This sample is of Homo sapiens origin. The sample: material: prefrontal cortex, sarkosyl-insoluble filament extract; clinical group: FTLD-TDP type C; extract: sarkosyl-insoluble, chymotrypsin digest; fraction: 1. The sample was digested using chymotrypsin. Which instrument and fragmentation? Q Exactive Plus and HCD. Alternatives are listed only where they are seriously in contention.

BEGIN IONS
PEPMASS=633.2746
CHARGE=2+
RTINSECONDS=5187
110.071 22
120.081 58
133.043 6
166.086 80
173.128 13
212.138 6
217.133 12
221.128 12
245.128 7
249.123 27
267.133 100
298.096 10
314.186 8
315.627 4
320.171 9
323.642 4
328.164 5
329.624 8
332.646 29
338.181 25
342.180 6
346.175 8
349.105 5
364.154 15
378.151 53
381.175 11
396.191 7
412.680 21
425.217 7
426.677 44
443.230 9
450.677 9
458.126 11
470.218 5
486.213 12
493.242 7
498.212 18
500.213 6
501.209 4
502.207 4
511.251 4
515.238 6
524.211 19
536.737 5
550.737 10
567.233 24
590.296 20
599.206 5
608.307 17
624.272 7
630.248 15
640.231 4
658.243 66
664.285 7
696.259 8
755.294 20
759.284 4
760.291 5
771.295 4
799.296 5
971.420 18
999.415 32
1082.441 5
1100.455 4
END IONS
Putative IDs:
  SIHC(+57.02)C(+57.02)PPFTF, almost certain
Modifications: carbamidomethylation on C4 and carbamidomethylation on C5 | Elemental formula: C57H80N14O15S2 | Intensity explained: 78% | Cleavages seen: 7 of 9 | Order taken from the database: S1-H3
Peak annotations: imm(H) at 110.071; imm(F) at 120.081; imm(C(cam)) at 133.043; y1 at 166.086; a2 at 173.128; PF-CO internal at 217.133; PF internal at 245.128; y2-H2O at 249.123; y2 at 267.133; HC(+57.02) internal at 298.096; b3-H2O at 320.171; PFT-H2O internal at 328.164; b5^2 at 329.624; b3 at 338.181; PPF internal at 342.180; PFT internal at 346.175; b6^2 at 378.151; y3-H2O at 396.191; b7^2 at 426.677; PPFT internal at 443.230; HC(+57.02)C(+57.02) internal at 458.126; a4 at 470.218; y4-H2O at 493.242; b4 at 498.212; b8^2 at 500.213; C(+57.02)PPF internal at 502.207; y4 at 511.251; y8-H2O^2 at 524.211; b9^2 at 550.737; y5-H2O at 590.296; y5 at 608.307; prec-H2O^2 at 624.272; a5 at 630.248; b5-H2O at 640.231; b5 at 658.243; b6 at 755.294; a8 at 971.420; b8 at 999.415; b9 at 1100.455